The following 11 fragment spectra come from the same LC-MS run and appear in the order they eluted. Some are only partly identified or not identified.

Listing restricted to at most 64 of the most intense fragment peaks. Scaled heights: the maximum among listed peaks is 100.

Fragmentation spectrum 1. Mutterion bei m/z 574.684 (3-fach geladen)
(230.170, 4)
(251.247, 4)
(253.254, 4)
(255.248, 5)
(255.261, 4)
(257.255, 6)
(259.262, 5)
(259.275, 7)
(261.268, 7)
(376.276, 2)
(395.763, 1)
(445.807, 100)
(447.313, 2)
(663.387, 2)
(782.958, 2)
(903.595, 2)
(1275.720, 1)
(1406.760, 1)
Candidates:
#1 (tmt)-K(tmt)GSSLQSEAK(tmt), probability 0.85
#2 something else, probability 0.15
Mods: a TMT 6/10/11-plex tag on the N-terminus, a TMT 6/10/11-plex tag on K1 and a TMT 6/10/11-plex tag on K10
Theoretical neutral mass: 1721.0292 Da
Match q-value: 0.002
Matched peaks: y1 (376.276), y2 (447.313), y4 (663.387), b8 (1275.720), cleaved tag (230.170)

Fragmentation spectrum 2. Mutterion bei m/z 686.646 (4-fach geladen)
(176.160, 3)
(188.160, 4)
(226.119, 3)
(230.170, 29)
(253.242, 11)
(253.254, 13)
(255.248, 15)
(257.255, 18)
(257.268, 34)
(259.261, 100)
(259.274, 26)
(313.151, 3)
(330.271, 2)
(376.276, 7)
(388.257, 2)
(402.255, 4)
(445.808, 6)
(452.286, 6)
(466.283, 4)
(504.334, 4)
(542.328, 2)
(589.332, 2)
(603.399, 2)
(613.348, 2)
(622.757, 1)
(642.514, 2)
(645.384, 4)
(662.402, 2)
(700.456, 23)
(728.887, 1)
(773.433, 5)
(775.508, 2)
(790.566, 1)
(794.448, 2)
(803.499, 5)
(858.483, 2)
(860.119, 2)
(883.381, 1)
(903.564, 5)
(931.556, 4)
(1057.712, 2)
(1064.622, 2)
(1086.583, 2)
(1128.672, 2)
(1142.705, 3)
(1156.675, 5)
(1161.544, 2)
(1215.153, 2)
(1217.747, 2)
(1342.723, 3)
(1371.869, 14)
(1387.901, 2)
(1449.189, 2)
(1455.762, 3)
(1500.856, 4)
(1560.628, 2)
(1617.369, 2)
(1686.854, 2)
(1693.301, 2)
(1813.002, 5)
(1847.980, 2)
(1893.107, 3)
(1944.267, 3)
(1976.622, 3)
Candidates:
#1 (tmt)-SK(tmt)EQPQSPDAC(cam)K(tmt)PVQK(tmt), probability 0.99
Mods: a TMT 6/10/11-plex tag on the N-terminus, a TMT 6/10/11-plex tag on K2, carbamidomethylation on C11, a TMT 6/10/11-plex tag on K12 and a TMT 6/10/11-plex tag on K16
Theoretical neutral mass: 2742.5510 Da
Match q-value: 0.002
Matched peaks: y1 (376.276), y2 (504.334), y3 (603.399), y4 (700.456), y5 (1057.712), y6 (1217.747), y9 (1500.856), y10 2+ (794.448), y11 2+ (858.483), y12 (1813.002), b3 (803.499), b3 2+ (402.255), b4 (931.556), b4 2+ (466.283), b6 (1156.675), b11 (1686.854), b7-H2O 2+ (613.348), a3 (775.508), a4 (903.564), a6 (1128.672), cleaved tag (230.170)

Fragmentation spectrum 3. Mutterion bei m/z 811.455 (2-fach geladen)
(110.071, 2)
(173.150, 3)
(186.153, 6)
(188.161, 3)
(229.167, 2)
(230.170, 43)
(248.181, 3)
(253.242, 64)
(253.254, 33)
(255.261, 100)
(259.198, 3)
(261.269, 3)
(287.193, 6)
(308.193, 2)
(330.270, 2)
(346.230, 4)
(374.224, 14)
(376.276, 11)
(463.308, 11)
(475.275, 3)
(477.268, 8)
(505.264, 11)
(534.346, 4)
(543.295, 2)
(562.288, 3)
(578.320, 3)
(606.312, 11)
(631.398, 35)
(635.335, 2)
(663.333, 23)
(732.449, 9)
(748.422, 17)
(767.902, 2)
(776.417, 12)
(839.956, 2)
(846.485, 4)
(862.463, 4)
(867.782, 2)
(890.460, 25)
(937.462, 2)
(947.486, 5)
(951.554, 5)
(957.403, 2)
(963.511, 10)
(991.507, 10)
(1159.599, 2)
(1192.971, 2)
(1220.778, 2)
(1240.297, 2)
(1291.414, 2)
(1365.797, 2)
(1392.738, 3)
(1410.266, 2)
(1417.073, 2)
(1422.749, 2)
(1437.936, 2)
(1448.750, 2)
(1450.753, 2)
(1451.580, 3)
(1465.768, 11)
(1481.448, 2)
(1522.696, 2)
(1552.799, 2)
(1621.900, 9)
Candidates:
#1 (tmt)-GSMTGLNTPASK(tmt), probability 0.75
#2 something else, probability 0.25
Matched peaks: y1 (376.276), y2 (463.308), y3 (534.346), y4 (631.398), y5 (732.449), y6 (846.485), b1 (287.193), b2 (374.224), b3 (505.264), b4 (606.312), b5 (663.333), b6 (776.417), b7 (890.460), b8 (991.507), b10 (1159.599), a1 (259.198), a2 (346.230), a3 (477.268), a4 (578.320), a5 (635.335), a6 (748.422), a7 (862.463), a8 (963.511), precursor (1621.900), cleaved tag (230.170)

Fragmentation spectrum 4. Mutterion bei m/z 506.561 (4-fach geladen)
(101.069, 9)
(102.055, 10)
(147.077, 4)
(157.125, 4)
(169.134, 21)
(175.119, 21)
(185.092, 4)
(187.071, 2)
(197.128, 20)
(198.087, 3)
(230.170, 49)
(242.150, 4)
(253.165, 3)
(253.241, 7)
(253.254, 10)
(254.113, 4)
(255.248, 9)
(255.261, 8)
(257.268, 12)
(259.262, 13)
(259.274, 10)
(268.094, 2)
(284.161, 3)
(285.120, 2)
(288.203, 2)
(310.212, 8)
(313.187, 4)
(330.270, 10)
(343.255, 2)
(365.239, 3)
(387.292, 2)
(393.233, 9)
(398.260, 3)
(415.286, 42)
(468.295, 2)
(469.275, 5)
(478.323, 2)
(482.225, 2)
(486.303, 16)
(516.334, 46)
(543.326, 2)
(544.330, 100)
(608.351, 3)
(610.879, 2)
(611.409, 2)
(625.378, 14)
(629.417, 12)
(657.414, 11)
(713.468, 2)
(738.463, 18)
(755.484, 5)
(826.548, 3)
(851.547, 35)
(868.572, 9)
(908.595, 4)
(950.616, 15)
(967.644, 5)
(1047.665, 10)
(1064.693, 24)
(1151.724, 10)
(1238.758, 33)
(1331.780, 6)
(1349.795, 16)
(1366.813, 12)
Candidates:
#1 (tmt)-KGELQSSPVLIRPTLR, probability 0.95
#2 K(tmt)GELQSSPVLIRPTLR, probability 0.05
Mods: a TMT 6/10/11-plex tag on the N-terminus
Theoretical neutral mass: 2022.2152 Da
Matched peaks (best match): y1 (175.119), y2 (288.203), y4 (486.303), y6 (755.484), y7 (868.572), y8 (967.644), y9 (1064.693), y10 (1151.724), y11 (1238.758), y12 (1366.813), b2 (415.286), b3 (544.330), b4 (657.414), y4-H2O (468.295), y4-NH3 (469.275), y5-NH3 (625.378), y6-NH3 (738.463), y7-NH3 (851.547), y8-NH3 (950.616), y9-NH3 (1047.665), y11-H2O 2+ (610.879), y12-NH3 (1349.795), b2-NH3 (398.260), a1 (330.270), a2 (387.292), a3 (516.334), a4 (629.417), internal-PV-CO (169.134), internal-SP (185.092), internal-GE (187.071), internal-PV (197.128), internal-LQ (242.150), internal-SPV (284.161), internal-PVL (310.212), imm E (102.055), cleaved tag (230.170)

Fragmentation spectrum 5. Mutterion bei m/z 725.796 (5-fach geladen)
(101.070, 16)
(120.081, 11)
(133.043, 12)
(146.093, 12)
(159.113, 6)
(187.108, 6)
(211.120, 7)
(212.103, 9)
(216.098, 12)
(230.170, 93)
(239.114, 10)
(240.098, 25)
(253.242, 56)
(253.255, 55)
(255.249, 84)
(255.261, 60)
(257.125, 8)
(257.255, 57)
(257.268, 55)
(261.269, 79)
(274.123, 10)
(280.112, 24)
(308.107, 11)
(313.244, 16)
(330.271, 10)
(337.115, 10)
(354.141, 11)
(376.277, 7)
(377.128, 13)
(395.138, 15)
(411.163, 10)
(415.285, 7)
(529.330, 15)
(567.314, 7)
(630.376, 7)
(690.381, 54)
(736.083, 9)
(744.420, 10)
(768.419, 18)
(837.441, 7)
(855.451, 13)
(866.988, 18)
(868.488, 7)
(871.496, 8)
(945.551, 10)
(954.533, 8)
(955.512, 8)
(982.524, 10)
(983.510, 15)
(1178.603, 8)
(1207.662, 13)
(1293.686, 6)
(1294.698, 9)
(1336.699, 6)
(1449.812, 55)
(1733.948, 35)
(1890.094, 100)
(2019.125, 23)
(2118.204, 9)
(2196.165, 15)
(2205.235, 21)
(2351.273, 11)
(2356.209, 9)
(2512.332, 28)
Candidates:
#1 QQNGK(tmt)SQIC(cam)FSVEPVK(tmt)EC(cam)K(tmt)PGC(cam)K(tmt), probability 0.90
Mods: a TMT 6/10/11-plex tag on K5, carbamidomethylation on C9, a TMT 6/10/11-plex tag on K16, carbamidomethylation on C18, a TMT 6/10/11-plex tag on K19, carbamidomethylation on C22 and a TMT 6/10/11-plex tag on K23
Theoretical neutral mass: 3623.9398 Da
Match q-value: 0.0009
Matched peaks: y1 (376.277), y4 (690.381), y6 (1207.662), y10 (1890.094), y10 2+ (945.551), y11 (2019.125), y12 (2118.204), y13 (2205.235), y15 (2512.332), b2 (257.125), b2-H2O (239.114), b2-NH3 (240.098), b3-NH3 (354.141), b4-NH3 (411.163), b5-NH3 (768.419), b6-NH3 (855.451), b7-H2O (982.524), b7-NH3 (983.510), a1 (101.070), internal-C(cam)FS-H2O (377.128), internal-C(cam)FS (395.138), internal-NGK(tmt) (529.330), internal-GK(tmt)SQ (630.376), imm F (120.081), imm C(cam) (133.043), cleaved tag (230.170)

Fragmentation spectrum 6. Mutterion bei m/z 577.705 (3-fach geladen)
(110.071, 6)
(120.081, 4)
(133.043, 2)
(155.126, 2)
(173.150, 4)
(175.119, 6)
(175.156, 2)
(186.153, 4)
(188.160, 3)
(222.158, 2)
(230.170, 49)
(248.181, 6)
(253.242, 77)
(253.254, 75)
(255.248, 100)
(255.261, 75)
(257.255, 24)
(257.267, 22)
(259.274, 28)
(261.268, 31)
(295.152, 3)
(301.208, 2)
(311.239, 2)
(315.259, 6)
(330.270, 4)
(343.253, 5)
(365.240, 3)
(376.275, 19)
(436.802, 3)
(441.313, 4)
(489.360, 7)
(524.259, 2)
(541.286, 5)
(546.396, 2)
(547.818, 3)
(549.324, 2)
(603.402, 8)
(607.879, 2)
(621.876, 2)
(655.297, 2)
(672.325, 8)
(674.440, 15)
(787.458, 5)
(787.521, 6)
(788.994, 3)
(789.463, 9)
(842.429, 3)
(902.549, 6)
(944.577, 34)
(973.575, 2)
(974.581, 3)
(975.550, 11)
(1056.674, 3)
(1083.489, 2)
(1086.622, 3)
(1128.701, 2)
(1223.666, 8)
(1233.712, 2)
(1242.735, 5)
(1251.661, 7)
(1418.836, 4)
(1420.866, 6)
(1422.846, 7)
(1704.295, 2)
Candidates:
#1 (tmt)-IK(tmt)EDIANLK(tmt), probability 0.90
Mods: a TMT 6/10/11-plex tag on the N-terminus, a TMT 6/10/11-plex tag on K2 and a TMT 6/10/11-plex tag on K9
Theoretical neutral mass: 1730.0911 Da
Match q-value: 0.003
Matched peaks: y1 (376.275), y2 (489.360), y3 (603.402), y4 (674.440), y5 (787.521), y6 (902.549), b1 (343.253), b4 (944.577), b6 (1128.701), b7 (1242.735), b7 2+ (621.876), a1 (315.259), cleaved tag (230.170)

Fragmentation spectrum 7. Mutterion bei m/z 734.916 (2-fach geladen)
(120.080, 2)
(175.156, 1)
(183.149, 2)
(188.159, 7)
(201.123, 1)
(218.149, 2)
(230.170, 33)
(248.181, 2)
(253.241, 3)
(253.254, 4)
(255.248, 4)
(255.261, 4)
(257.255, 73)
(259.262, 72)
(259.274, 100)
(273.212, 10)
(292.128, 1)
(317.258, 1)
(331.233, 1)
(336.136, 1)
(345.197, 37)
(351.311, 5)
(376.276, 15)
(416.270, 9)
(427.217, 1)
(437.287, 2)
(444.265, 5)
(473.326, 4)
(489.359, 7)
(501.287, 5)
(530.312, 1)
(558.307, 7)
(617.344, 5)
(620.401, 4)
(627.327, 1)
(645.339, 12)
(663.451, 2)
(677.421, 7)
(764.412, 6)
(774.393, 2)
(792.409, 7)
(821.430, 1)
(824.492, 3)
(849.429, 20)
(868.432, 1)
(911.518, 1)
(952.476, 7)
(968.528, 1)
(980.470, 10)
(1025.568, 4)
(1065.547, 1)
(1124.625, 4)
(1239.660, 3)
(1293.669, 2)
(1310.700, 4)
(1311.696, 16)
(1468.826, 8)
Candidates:
#1 (tmt)-DVGNAYMIK(tmt), probability 0.75
#2 something else, probability 0.25
Matched peaks: y1 (376.276), y2 (489.359), y3 (620.401), y7 (1025.568), y8 (1124.625), b1 (345.197), b2 (444.265), b3 (501.287), b6 (849.429), b7 (980.470), a2 (416.270), a6 (821.430), a7 (952.476), precursor (1468.826), cleaved tag (230.170)

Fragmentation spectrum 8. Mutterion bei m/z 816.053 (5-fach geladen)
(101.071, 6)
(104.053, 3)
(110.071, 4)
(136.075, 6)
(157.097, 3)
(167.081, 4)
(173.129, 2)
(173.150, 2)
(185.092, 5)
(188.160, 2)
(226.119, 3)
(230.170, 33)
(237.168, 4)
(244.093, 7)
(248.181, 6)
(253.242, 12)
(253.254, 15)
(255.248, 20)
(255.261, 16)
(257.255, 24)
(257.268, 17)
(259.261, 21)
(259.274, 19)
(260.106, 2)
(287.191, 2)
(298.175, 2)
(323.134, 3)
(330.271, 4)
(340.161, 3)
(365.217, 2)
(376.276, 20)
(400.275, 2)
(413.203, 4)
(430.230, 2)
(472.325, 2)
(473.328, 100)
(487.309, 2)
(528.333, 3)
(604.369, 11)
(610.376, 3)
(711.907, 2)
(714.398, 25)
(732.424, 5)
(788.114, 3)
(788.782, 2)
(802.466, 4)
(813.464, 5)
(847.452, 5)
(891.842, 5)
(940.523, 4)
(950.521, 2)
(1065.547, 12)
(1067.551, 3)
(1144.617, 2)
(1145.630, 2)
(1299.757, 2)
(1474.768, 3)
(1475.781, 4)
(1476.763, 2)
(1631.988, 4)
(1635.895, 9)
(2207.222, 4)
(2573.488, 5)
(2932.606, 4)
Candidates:
#1 (tmt)-GLQADVHDK(tmt)PDQLEK(tmt)PLTMQPSLDQMPK(tmt), probability 0.99
Mods: a TMT 6/10/11-plex tag on the N-terminus, a TMT 6/10/11-plex tag on K9, a TMT 6/10/11-plex tag on K15 and a TMT 6/10/11-plex tag on K28
Theoretical neutral mass: 4075.2257 Da
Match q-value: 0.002
Matched peaks: y1 (376.276), y2 (473.328), y2 2+ (237.168), y3 (604.369), y4 (732.424), y5 (847.452), y8 (1144.617), b1 (287.191), b2 (400.275), b3 (528.333), b5 (714.398), b6 (813.464), b7 (950.521), b8 (1065.547), b9 2+ (711.907), b15 3+ (788.114), b18 3+ (891.842), b20 (2932.606), internal-PS-CO (157.097), internal-PS-H2O (167.081), internal-PS (185.092), internal-QP (226.119), internal-DQ (244.093), internal-MQ (260.106), internal-PSL (298.175), internal-PSLD (413.203), internal-EK(tmt) (487.309), internal-PDQLEK(tmt) (940.523), imm Q (101.071), imm M (104.053), imm H (110.071), cleaved tag (230.170), y8 iso1 (1145.630)

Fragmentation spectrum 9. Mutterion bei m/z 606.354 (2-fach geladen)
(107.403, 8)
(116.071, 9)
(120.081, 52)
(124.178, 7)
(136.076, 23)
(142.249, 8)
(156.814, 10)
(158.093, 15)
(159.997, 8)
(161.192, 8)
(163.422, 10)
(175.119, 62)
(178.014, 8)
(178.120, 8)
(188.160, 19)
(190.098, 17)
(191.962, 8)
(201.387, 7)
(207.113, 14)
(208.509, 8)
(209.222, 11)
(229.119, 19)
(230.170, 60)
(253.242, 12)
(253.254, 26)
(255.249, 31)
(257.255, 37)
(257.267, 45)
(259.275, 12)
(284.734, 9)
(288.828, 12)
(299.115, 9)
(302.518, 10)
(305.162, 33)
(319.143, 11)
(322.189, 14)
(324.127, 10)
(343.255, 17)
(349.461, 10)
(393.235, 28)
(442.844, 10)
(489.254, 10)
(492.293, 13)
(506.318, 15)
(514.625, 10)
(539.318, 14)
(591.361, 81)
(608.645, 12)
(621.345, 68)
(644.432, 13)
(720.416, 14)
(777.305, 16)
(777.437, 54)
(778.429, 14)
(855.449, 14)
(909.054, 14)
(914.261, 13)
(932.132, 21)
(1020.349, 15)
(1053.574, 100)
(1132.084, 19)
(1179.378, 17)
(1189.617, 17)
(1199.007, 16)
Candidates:
#1 (tmt)-YLDVGLFR, probability 0.99
Mods: a TMT 6/10/11-plex tag on the N-terminus
Theoretical neutral mass: 1210.6913 Da
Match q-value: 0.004
Matched peaks: y1 (175.119), y2 (322.189), y4 (492.293), y5 (591.361), b1 (393.235), b2 (506.318), b3 (621.345), b4 (720.416), b5 (777.437), y1-NH3 (158.093), y2-NH3 (305.162), imm F (120.081), imm Y (136.076), cleaved tag (230.170)

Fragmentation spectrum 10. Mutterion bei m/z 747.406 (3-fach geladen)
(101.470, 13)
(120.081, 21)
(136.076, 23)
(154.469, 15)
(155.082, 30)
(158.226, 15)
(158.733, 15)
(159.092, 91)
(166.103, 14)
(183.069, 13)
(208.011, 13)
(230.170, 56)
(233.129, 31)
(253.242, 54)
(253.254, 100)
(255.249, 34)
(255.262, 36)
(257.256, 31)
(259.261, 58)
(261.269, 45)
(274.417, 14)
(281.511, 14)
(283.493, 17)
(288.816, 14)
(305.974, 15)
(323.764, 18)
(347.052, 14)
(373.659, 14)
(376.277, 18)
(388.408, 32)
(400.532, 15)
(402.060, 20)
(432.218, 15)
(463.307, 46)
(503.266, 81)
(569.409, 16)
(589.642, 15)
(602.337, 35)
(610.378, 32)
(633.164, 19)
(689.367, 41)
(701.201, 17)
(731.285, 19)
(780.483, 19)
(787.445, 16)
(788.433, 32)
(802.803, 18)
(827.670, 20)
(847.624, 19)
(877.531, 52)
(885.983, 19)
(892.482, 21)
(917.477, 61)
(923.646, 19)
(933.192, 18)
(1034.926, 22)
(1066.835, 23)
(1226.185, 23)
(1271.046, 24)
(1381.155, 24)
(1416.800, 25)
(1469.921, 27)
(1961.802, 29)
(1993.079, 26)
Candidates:
#1 (tmt)-ASN(deam)VSVEPYWPGLFSK(tmt), probability 0.95
Mods: a TMT 6/10/11-plex tag on the N-terminus, deamidation on N3 and a TMT 6/10/11-plex tag on K16
Theoretical neutral mass: 2239.1931 Da
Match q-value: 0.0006
Matched peaks: y1 (376.277), y2 (463.307), y3 (610.378), y5 (780.483), y6 (877.531), b3 (503.266), b4 (602.337), b5 (689.367), b6 (788.433), b7 (917.477), imm F (120.081), imm Y (136.076), imm W (159.092), cleaved tag (230.170)

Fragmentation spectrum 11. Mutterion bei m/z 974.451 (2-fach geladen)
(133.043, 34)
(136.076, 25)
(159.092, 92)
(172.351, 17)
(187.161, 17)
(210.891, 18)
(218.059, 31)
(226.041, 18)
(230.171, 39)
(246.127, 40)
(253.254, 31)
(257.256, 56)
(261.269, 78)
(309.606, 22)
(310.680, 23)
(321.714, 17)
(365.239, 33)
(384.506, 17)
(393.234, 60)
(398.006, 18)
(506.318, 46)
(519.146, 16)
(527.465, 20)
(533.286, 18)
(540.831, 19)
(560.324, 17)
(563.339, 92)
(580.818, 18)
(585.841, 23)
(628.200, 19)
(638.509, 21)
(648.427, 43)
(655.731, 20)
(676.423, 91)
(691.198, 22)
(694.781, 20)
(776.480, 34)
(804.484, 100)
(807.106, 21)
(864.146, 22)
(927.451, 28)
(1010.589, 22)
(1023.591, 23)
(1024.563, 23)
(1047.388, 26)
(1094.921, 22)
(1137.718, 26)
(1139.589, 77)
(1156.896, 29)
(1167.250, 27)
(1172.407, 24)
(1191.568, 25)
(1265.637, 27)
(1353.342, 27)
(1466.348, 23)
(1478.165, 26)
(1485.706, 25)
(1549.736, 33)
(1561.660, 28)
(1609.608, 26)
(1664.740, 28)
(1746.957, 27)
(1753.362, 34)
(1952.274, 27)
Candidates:
#1 (tmt)-YLGLQYGDWC(cam)LC(cam)GN, probability 0.99
Mods: a TMT 6/10/11-plex tag on the N-terminus, carbamidomethylation on C10 and carbamidomethylation on C12
Theoretical neutral mass: 1946.8858 Da
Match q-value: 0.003
Matched peaks: b1 (393.234), b2 (506.318), b3 (563.339), b4 (676.423), b5 (804.484), b7 (1024.563), b8 (1139.589), b10 (1485.706), a1 (365.239), a4 (648.427), imm C(cam) (133.043), imm Y (136.076), imm W (159.092), cleaved tag (230.171)

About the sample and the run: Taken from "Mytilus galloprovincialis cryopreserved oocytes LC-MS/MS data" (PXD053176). The sample originates from Mytilus galloprovincialis. Recorded for this sample: material: oocytes; multiplexed conditions: seawater control, DMSO 1.5 M, ethylene glycol 1.5 M, each cryoprotectant with flash freezing or monitored slow freezing; fraction: 6. Cleavage enzyme: trypsin. Data were collected on LTQ Orbitrap Elite.